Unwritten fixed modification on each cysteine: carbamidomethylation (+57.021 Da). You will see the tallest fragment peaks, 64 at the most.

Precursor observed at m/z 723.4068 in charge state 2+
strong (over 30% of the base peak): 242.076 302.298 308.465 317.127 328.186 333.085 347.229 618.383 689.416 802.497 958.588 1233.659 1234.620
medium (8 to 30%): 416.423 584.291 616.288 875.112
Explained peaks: internal CGV 317.127, b3 328.186, internal DCG 333.085, y3 347.229, y5 618.383, y6 689.416, y7 802.497, y9 958.588, y11 1233.659
ID: VIDCGVLATK[+42.0106]SIK (confidence 99%)
Mods: acetylation on K10 | Theoretical neutral mass: 1444.7960 Da | Share of listed intensity explained: 64% | Cleavages seen: 7 of 12 | Protein: NK-tumor recognition protein (NKTR, P30414) | Protein positions: 170-182 | Residues whose order the peaks leave open: V1-I2, G5-V6, T9-K10, S11-K13

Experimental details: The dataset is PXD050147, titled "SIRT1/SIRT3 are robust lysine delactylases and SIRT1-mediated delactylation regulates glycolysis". The specimen is from Homo sapiens. HepG2 cell lysates were digested in solution with trypsin. Peptides were enriched with pan anti-Kla or pan anti-Kac antibody beads in NETN buffer, eluted with 0.1% TFA, and analysed label-free on a Q Exactive HF. Sample conditions: strain: HepG2; material: cells; health: hepatoblastoma; genotype: wild type; extract: lysine acetylation peptide enrichment (pan anti-Kac). Peptides were produced with trypsin as the protease. The peptide ions were fragmented by HCD; the mass spectrometer was Q Exactive HF.